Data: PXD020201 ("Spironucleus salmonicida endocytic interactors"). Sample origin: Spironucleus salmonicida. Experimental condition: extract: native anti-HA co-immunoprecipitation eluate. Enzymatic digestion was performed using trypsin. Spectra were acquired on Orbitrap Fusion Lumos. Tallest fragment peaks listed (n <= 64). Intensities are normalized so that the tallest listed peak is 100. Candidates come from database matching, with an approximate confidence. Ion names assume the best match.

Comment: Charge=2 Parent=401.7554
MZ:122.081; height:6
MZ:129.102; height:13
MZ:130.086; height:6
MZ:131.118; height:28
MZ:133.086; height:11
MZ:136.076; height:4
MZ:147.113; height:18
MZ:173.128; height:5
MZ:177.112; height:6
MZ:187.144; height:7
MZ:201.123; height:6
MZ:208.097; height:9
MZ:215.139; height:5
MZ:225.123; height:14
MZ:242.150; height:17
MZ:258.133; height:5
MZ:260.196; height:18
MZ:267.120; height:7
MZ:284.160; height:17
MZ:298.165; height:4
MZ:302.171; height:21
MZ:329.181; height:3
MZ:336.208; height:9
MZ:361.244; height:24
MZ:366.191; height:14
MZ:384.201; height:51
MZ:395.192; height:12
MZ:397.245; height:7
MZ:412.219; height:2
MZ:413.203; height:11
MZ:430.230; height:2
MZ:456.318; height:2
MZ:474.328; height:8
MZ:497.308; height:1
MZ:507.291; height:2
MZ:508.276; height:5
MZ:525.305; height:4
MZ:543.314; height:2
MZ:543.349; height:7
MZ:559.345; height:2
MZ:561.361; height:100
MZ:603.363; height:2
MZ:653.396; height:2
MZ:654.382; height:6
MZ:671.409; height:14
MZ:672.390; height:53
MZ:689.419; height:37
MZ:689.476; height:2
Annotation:
y1 +K: 147.113
y2 +L: 260.196
y3 +T: 361.244
y4 +L: 474.328
y5 +S: 561.361
y6 +Q: 689.419
b2 +LQ: 242.150
b3 +S: 329.181
b5 +LT: 543.314
y1-H2O: 129.102
y1-NH3: 130.086
y4-H2O: 456.318
y5-H2O: 543.349
y6-H2O: 671.409
y6-NH3: 672.390
y6-H2O^2: 336.208
b2-NH3: 225.123
b5-H2O: 525.305
int SL-CO: 173.128
int LT-CO: 187.144
int SL: 201.123
int LT: 215.139
int SLT-H2O: 284.160
int SLT: 302.171
int QSLT: 430.230
First choice: LQSLTLK - almost certain
Calculated monoisotopic mass: 801.4960 Da
Mass error: +0.3 ppm
Matched intensity: 67%
Backbone bonds with an ion: 6 of 6
Neutral mass: 801.496 Da
Order taken from the database: none